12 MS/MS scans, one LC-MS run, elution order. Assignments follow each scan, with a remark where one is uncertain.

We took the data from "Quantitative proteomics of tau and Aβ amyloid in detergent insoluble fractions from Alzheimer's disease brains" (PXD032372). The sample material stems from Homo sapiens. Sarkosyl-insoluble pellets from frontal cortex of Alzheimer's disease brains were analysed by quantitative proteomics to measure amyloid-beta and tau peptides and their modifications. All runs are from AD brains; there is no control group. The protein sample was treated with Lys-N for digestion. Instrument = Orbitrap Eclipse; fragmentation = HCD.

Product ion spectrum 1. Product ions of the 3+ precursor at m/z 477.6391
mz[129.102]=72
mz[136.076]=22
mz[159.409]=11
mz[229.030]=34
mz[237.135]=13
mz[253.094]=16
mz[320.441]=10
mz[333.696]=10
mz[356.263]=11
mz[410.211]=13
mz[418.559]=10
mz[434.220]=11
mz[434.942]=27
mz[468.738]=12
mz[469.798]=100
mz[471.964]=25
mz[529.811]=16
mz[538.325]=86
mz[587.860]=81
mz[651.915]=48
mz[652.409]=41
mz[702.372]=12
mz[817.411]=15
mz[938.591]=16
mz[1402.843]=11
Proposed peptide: KKVHPAVVIRQR, very likely
Elemental formula: C64H115N23O14
Matched intensity: 69%
Cleavages seen: 4 of 11
Protein's organism: Homo sapiens
Assignments:
y8++	469.798
y9++	538.325
y10++	587.860
b2++	129.102
y11++	651.915
y11+++	434.942
p-NH3+++	471.964
y8	938.591
y9-NH3++	529.811
internal VH	237.135
b3	356.263

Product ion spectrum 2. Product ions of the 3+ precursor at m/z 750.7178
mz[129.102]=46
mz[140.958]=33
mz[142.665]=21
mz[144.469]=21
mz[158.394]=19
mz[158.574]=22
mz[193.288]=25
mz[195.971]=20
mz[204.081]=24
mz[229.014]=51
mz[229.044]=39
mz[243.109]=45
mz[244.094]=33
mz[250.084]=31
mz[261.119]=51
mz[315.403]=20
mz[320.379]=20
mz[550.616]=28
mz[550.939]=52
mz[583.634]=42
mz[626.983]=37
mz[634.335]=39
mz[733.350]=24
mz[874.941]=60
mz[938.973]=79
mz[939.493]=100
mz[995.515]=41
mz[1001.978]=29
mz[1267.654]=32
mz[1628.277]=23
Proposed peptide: KC(+57.02)GSKDNIKHVPGGGNVQIQN, toss-up
Assignments:
b18++	938.973
b17++	874.941
y2	261.119
y2-H2O	243.109
b19++	995.515
b11++	634.335
y2-NH3	244.094
b11	1267.654

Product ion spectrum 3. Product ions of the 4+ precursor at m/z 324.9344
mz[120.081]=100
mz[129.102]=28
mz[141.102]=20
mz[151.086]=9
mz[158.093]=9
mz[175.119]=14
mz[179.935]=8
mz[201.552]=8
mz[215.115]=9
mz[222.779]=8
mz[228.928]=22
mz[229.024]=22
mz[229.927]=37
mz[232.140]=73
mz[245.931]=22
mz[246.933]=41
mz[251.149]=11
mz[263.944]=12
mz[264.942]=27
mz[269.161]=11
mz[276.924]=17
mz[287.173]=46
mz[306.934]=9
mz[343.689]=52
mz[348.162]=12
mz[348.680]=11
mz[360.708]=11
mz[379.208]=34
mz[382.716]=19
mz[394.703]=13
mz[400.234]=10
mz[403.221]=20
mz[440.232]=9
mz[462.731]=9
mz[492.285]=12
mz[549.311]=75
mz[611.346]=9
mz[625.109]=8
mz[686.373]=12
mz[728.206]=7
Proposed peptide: KTGPNLHGLFGR, near certain
Elemental formula: C58H93N19O15
Matched intensity: 58%
Cleavages seen: 8 of 11
Assignments:
imm. F	120.081
y5	549.311
y2	232.140
y6++	343.689
b3	287.173
y3	379.208
b8++	403.221
y1	175.119
b8-NH3++	394.703
y6	686.373
y4	492.285
b3-H2O	269.161
internal LH	251.149
y7++	400.234
b6	611.346
y1-NH3	158.093
y2-NH3	215.115

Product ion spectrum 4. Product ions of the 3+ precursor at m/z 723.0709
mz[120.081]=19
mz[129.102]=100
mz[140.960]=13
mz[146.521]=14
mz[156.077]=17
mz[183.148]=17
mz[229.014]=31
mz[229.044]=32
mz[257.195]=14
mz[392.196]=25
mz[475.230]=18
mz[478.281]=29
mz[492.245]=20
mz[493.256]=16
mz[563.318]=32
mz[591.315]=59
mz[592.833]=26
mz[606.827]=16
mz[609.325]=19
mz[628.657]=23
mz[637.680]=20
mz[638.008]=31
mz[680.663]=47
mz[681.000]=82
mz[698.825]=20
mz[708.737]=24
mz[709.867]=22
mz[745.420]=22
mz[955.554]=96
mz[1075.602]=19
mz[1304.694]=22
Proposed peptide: KKHLEINPDHPIVETLRQ, very likely
Elemental formula: C96H159N29O28
Matched intensity: 34%
Cleavages seen: 5 of 17
Protein's organism: Homo sapiens
Assignments:
b2++	129.102
y8	955.554
y8++	478.281
y6	745.420
y12++	709.867
y11	1304.694
b10++	606.827
b2	257.195

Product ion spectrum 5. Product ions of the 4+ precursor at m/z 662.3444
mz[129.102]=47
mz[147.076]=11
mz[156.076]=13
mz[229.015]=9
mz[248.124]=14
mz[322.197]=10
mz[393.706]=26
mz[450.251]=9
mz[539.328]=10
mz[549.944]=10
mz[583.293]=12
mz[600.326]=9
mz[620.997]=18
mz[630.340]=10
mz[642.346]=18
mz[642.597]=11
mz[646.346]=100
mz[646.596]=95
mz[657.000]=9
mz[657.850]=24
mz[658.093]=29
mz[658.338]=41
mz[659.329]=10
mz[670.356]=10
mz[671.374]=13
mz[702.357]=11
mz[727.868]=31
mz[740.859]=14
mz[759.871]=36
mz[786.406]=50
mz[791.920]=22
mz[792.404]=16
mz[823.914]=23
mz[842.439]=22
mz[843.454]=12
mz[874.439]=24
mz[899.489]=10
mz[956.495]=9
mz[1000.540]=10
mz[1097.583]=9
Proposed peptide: KRETGVDLTKDNM(+15.99)ALQRVREAAE, very likely
Elemental formula: C108H188N36O39S
Matched intensity: 72%
Cleavages seen: 7 of 22
Protein's organism: Homo sapiens
Assignments:
p-CH4SO++++	646.346
p-CH4SO++++ isotope	646.596
b7	786.406
b17+++	658.338
y13++	759.871
y13-CH4SO++	727.868
p-NH3++++	658.093
b7++	393.706
y15++	874.439
p-H2O++++	657.850
y14++	823.914
y14-CH4SO++	791.920
y15-CH4SO++	842.439
y16+++	620.997
b6	671.374
y15+++	583.293
y12++	702.357
b12-H2O++	670.356
b8	899.489
y17+++	659.329
b9	1000.540
b8++	450.251

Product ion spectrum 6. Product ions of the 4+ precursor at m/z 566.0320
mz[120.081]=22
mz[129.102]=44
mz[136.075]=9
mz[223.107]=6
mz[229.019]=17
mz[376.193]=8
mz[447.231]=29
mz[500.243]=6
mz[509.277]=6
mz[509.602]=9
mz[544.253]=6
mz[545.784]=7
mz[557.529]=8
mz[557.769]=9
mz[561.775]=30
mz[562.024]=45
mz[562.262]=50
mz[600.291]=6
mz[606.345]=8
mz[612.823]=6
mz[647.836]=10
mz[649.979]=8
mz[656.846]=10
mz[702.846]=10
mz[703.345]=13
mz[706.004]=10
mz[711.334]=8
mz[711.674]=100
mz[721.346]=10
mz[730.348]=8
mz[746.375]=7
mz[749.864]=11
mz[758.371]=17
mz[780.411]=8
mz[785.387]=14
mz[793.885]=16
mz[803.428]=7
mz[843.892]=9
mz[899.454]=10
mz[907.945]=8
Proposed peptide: KWREEQMERLEALDANSR, very likely
Elemental formula: C94H153N31O32S
Matched intensity: 58%
Cleavages seen: 7 of 17
Protein's organism: Homo sapiens
Assignments:
y17+++	711.674
y5	562.262
p-NH3++++ isotope	562.024
p-NH3++++	561.775
y4	447.231
b11++	758.371
b12++	793.885
b12-NH3++	785.387
y12++ isotope	703.345
b11-NH3++	749.864
y12++	702.846
b14++	907.945
y3	376.193
y7	746.375
y5-H2O	544.253

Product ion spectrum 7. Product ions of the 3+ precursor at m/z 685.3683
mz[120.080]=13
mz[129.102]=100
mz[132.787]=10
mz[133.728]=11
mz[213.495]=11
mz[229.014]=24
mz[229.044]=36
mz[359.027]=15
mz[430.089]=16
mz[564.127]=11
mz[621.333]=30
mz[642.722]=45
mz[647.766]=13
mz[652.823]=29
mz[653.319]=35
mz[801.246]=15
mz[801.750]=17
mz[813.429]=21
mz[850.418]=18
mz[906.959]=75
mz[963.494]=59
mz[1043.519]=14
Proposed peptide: KLIEVDDERKLRTFYE, very likely
Elemental formula: C92H148N24O29
Matched intensity: 35%
Cleavages seen: 4 of 15
Protein's organism: Homo sapiens
Assignments:
y14++	906.959
y15++	963.494
y9++	621.333
b7	813.429
y13++	850.418
imm. F	120.080

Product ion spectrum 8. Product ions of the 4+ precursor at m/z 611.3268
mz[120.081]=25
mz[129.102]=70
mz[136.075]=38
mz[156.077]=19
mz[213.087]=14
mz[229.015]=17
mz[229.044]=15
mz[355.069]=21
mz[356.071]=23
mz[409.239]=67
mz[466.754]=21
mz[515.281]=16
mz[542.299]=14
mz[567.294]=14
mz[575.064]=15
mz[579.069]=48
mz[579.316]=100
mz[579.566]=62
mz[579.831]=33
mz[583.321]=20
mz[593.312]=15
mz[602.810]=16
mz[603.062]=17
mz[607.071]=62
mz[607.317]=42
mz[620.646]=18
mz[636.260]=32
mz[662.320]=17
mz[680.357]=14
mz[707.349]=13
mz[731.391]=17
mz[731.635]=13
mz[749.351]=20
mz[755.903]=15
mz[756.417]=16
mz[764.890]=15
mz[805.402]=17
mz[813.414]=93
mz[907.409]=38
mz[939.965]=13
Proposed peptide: KARVEVERDNLAEDIMRLRE, toss-up
Assignments:
b14++	813.414
y6++	409.239
p-NH3++++	607.071
p-NH3++++ isotope	607.317
y7++	466.754
b13++	755.903
y11++	680.357
b9++	542.299
Probably mixed in: KGTDIM(+15.99)YTGTLDC(+57.02)WR, charge 3, m/z 611.61; its peaks: b5 515.281, y4 636.260, b6 662.320, y7 907.409

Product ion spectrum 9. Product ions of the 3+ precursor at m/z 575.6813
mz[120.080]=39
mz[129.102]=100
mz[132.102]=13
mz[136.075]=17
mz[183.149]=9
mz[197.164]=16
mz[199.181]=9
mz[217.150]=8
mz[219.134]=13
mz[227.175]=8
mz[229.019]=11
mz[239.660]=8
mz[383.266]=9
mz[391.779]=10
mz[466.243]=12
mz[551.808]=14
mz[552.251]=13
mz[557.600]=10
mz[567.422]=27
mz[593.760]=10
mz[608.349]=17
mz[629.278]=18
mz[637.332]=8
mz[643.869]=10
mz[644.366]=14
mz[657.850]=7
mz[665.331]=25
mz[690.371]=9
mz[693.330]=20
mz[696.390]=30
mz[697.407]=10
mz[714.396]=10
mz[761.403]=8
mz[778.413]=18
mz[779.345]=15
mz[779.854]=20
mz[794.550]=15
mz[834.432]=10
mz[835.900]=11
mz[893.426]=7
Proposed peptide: KIILVIGGPGSGKGTQSL, very likely
Elemental formula: C77H137N21O23
Matched intensity: 15%
Cleavages seen: 6 of 17
Protein's organism: Homo sapiens
Assignments:
b5	567.422
b8	794.550
y1	132.102
y2	219.134
y10++	466.243
y9	834.432
y7	690.371

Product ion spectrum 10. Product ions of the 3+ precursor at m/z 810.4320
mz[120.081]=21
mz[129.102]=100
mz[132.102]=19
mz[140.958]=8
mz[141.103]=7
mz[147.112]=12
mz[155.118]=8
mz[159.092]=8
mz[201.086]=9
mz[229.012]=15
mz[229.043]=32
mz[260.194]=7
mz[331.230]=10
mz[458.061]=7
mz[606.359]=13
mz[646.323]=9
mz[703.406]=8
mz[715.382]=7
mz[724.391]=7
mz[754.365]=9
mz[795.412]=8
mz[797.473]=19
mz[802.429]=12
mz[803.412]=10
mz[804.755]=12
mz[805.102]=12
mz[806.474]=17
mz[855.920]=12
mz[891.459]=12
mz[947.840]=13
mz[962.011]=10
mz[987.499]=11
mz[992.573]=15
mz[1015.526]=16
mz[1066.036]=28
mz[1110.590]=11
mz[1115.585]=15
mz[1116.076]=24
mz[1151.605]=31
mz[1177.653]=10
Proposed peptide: KAVTGYRDPYTGQSVSLFQALK, near certain
Elemental formula: C110H173N29O33
Matched intensity: 55%
Cleavages seen: 12 of 21
Protein's organism: Homo sapiens
Assignments:
y1-H2O	129.102
y19++	1066.036
imm. F	120.081
y7	806.474
y18++	1015.526
y9	992.573
y20++	1115.585
y5	606.359
y1	147.112
b8	891.459
b16++	855.920
p-NH3+++	804.755
b15-H2O++	803.412
y11	1177.653
y3	331.230
b12-H2O++	646.323
b14-NH3++	754.365
y2	260.194
b3-H2O++	141.103

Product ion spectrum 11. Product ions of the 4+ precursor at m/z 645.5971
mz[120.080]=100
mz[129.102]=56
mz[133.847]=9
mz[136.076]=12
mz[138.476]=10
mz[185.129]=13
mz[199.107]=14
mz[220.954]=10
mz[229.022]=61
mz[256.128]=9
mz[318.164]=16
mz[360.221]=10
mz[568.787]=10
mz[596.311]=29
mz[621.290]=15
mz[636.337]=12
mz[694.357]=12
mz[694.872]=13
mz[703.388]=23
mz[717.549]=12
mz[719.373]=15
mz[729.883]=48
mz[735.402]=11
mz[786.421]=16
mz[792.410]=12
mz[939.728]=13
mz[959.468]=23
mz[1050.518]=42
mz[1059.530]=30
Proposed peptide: KFSLAATRSNDPVAIAFADMLKVN, very likely
Elemental formula: C115H187N31O34S
Matched intensity: 42%
Cleavages seen: 6 of 23
Protein's organism: Homo sapiens
Assignments:
imm. F	120.080
b14++	729.883
b10-NH3	1059.530
b11++	596.311
b15++	786.421
y6	719.373
y13++	694.872
b13++	694.357
y3	360.221

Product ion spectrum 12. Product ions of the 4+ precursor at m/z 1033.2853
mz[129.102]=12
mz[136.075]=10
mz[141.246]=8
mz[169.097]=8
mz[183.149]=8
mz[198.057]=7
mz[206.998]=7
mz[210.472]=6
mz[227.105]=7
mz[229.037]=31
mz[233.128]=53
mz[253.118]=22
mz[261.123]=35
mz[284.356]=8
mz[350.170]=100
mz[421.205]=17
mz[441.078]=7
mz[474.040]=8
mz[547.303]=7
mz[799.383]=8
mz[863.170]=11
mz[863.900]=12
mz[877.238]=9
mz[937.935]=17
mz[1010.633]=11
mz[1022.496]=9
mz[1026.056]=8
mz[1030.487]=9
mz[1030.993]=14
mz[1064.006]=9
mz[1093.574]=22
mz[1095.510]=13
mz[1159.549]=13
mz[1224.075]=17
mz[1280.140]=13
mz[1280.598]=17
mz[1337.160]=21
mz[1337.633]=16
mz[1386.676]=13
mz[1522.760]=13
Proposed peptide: KQFAPIHAEAPEFMEM(+15.99)SVEQEILVTGIKVVDLLAPYA, toss-up or KQFAPIHAEAPEFM(+15.99)EMSVEQEILVTGIKVVDLLAPYA, long shot
The peaks do not settle the modification site.
Assignments (top candidate):
y3	350.170
b10	1093.574
y2	253.118
y4	421.205
b18++ isotope	1030.993
b15++	863.900
imm. Y	136.075
b18++	1030.487
b14++	799.383
b10++	547.303